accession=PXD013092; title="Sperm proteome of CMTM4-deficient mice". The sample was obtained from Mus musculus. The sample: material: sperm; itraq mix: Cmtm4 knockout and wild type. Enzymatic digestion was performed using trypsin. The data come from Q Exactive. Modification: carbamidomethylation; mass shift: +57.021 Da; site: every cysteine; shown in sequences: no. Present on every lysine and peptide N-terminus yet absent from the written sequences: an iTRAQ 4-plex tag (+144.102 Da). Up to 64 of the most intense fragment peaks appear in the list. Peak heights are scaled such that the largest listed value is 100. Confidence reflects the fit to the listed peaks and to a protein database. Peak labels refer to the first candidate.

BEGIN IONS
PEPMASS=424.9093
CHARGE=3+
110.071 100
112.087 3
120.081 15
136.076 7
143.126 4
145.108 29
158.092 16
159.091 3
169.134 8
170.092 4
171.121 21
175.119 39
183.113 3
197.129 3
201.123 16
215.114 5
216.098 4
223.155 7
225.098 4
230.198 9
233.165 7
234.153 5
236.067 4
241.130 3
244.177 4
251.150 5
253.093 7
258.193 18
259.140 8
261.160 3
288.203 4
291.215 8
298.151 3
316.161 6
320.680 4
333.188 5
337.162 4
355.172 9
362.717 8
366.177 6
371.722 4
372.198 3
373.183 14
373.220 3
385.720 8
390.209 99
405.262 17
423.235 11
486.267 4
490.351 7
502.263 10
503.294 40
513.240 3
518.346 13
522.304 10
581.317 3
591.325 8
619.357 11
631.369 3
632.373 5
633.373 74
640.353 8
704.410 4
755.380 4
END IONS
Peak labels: 175.119 (y1 +R), 333.188 (y3 +GT), 390.209 (y4 +G), 503.294 (y5 +I), 640.353 (y6 +H), 320.680 (y6++), 755.380 (y7 +D), 258.193 (b1 +I), 405.262 (b2 +F), 518.346 (b3 +L), 633.373 (b4 +D), 385.720 (b5++ +H), 158.092 (y1-NH3), 259.140 (y2-NH3), 316.161 (y3-NH3), 372.198 (y4-H2O), 373.183 (y4-NH3), 486.267 (y5-NH3), 230.198 (a1), 490.351 (a3), 216.098 (int(GGT)), 223.155 (int(HI-CO)), 225.098 (int(DH-CO)), 233.165 (int(FL-CO)), 251.150 (int(HI)), 253.093 (int(DH)), 261.160 (int(FL)), 366.177 (int(LDH)), 110.071 (Imm-H), 112.087 (Imm-R-NH3), 120.081 (Imm-F), 145.108 (intact tag)
Sequence: IFLDHIGGTR - very high
Modified residues: only the fixed ones | Elemental formula: C55[13C]3H93N16[15N]O15 | Theoretical neutral mass: 1271.7108 Da | Precursor mass error: -3.7 ppm | Cleavages seen: 8 of 9 | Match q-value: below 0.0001 | Protein: Protein yippee-like 5 (Ypel5, P62700) | Residues: 4-13 | Organism: Mus musculus | Measured neutral mass: 1271.706 Da | Order taken from the database: G8-T9